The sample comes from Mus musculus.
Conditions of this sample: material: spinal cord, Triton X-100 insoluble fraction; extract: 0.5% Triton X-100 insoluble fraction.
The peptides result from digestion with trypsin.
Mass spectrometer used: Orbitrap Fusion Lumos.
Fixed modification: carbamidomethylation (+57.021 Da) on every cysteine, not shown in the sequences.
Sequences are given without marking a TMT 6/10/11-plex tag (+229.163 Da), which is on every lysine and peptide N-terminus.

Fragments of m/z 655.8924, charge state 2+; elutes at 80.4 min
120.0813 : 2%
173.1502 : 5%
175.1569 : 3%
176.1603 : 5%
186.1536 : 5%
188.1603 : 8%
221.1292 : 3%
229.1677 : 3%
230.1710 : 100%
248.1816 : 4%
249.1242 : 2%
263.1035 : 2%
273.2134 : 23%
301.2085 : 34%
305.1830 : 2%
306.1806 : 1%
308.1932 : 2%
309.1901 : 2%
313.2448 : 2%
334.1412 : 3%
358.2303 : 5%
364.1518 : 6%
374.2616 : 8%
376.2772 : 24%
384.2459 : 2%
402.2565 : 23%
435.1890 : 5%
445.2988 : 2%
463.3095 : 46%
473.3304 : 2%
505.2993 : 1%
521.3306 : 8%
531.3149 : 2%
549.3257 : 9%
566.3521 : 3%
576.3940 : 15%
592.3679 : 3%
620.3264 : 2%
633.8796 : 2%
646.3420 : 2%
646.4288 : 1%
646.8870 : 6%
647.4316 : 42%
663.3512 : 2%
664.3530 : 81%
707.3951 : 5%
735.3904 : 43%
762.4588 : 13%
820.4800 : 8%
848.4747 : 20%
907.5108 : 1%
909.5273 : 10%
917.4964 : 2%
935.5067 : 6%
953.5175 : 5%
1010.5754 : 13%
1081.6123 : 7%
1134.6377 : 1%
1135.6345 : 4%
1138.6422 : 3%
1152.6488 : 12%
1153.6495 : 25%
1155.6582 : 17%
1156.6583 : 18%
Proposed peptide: ATFDAISK (0.99)
Mods: only the fixed ones
Mass error: +4.2 ppm
Intensity explained: 79%
Bonds covered: 7 of 7
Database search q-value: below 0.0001
Precursor neutral mass: 1309.770 Da
Residues whose order the peaks leave open: none
Fragment ions:
120.0813	imm. F
221.1292	internal TF-28
230.1710	cleaved tag
249.1242	internal TF
263.1035	internal FD
273.2134	a1
301.2085	b1
334.1412	internal FDA
364.1518	internal TFD
374.2616	a2
376.2772	y1
384.2459	b2-18
402.2565	b2
435.1890	internal TFDA
445.2988	y2-18
463.3095	y2
521.3306	a3
531.3149	b3-18
549.3257	b3
576.3940	y3
646.3420	b4-18
646.8870	prec-18^2
647.4316	y4
664.3530	b4
707.3951	a5
735.3904	b5
762.4588	y5
820.4800	a6
848.4747	b6
907.5108	a7
909.5273	y6
917.4964	b7-18
935.5067	b7
1010.5754	y7